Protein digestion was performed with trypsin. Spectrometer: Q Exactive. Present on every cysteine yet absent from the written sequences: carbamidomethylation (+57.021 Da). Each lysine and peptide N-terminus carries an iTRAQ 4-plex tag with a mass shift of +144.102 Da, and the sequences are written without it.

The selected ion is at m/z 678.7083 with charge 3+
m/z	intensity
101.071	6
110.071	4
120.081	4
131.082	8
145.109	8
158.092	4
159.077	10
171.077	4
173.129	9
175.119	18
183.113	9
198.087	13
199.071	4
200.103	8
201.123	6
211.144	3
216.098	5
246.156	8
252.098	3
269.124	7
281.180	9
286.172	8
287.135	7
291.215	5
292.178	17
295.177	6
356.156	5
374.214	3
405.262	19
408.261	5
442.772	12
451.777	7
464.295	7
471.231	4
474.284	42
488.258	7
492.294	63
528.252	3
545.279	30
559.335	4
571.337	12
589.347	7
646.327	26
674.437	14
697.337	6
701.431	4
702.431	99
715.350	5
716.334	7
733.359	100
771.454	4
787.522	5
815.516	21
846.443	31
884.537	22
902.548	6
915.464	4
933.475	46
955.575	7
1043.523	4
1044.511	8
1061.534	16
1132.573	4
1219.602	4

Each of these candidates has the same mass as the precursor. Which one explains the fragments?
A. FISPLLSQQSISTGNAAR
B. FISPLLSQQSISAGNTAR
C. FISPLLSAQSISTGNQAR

Answer: C

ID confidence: 99%
Peak annotations:
101.071  immonium Q
120.081  immonium F
131.082  internal SA-CO
145.109  tag ion
158.092  y1-NH3
159.077  internal SA
173.129  internal IS-CO
175.119  y1
183.113  internal IS-H2O
198.087  internal QS-H2O
200.103  internal AQ
201.123  internal IS
211.144  internal PL
216.098  internal QS
246.156  y2
269.124  internal SAQ-H2O
287.135  internal SAQ
292.178  b1
374.214  y3
405.262  b2
464.295  a3
471.231  y4-NH3
474.284  b3-H2O
488.258  y4
492.294  b3
528.252  y5-NH3
545.279  y5
571.337  b4-H2O
589.347  b4
646.327  y6
674.437  a5
702.431  b5
715.350  y7-H2O
716.334  y7-NH3
733.359  y7
787.522  a6
815.516  b6
846.443  y8
884.537  b7-H2O
902.548  b7
915.464  y9-H2O
933.475  y9
955.575  b8-H2O
1043.523  y10-H2O
1044.511  y10-NH3
1061.534  y10
1132.573  y11
1219.602  y12